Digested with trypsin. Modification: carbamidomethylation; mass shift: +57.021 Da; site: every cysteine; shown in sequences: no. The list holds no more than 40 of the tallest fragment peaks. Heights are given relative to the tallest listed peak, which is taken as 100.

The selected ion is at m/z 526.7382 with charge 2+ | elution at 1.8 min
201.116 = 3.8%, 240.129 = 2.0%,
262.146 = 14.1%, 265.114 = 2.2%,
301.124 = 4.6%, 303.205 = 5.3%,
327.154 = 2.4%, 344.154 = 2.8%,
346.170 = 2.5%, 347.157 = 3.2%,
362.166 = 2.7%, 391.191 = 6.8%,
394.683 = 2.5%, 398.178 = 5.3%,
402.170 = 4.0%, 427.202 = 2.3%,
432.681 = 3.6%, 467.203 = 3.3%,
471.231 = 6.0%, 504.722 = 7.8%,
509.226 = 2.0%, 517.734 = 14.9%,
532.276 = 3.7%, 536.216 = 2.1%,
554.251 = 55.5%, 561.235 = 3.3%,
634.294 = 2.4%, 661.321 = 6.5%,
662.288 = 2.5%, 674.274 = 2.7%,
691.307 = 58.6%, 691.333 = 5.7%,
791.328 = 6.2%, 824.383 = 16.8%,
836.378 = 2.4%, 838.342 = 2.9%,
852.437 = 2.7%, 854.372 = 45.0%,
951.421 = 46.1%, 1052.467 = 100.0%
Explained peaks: 262.146: y(2) +SR, 391.191: y(3) +E, 554.251: y(4) +Y, 691.307: y(5) +H, 854.372: y(6) +Y, 951.421: y(7) +P, 362.166: b(3) +TPY, 662.288: b(5) +HY, 791.328: b(6) +E, 674.274: y(5)-NH3, 467.203: y(7)-H2O²⁺, 344.154: b(3)-H2O, 634.294: a(5), 517.734: precursor-H2O²⁺, 1052.467: precursor, 398.178: internal PYH
Hits: {"TPYHYESR": "99%"}
Mods: none
Calculated monoisotopic mass: 1051.4723 Da
Matched intensity: 79%
Cleavages seen: 6 of 7
Precursor neutral mass: 1051.462 Da
Residues whose order the peaks leave open: S7-R8